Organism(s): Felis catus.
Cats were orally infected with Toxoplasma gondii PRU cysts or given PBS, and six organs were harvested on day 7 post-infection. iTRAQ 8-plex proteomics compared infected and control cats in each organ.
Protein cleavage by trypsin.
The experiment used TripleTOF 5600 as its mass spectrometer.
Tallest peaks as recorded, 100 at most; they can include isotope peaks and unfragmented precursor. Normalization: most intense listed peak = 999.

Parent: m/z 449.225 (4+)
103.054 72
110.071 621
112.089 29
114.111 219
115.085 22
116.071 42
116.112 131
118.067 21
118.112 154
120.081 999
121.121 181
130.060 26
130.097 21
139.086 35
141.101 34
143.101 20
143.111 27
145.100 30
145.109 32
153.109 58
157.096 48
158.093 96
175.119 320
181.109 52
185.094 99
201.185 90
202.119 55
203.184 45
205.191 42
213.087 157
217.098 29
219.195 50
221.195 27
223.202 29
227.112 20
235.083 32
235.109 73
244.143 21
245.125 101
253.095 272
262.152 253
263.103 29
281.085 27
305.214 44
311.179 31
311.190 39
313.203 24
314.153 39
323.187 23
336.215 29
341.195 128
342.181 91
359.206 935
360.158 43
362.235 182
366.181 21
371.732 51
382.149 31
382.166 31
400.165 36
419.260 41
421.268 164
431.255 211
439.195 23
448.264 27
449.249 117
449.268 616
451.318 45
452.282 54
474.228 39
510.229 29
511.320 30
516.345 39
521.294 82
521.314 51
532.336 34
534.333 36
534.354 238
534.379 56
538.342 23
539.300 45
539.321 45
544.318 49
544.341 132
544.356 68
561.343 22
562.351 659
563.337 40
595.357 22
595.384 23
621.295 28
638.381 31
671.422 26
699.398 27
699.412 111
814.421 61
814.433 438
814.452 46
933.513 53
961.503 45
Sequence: [+304.2054]-GSIHDFPDFDPSR, confident
Monoisotopic mass: 1792.8687 Da | Share of listed intensity explained: 61% | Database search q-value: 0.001 | Protein: Annexin (ANXA6, A0ABI7Y8N5) | Location: 79-91 | Species: Felis catus | Neutral mass: 1792.871 Da
Annotation: 175.119 = y1; 262.152 = y2; 359.206 = y3; 474.228 = y4; 621.295 = y5; 362.235 = b1; 562.351 = b3; 699.412 = b4; 814.433 = b5; 961.503 = b6; 158.093 = y1-NH3; 244.143 = y2-H2O; 245.125 = y2-NH3; 341.195 = y3-H2O; 342.181 = y3-NH3; 360.158 = y6-NH3 2+; 431.255 = b2-H2O; 544.341 = b3-H2O; 421.268 = a2; 534.354 = a3; 933.513 = a6; 157.096 = PS-CO internal; 185.094 = PS internal; 213.087 = PD internal; 235.109 = DF-CO internal; 253.095 = HD internal; 263.103 = DF internal; 400.165 = HDF internal; 110.071 = Imm-H; 305.214 = intact tag; 114.111 = reporter ion; 116.112 = reporter ion; 118.112 = reporter ion; 121.121 = reporter ion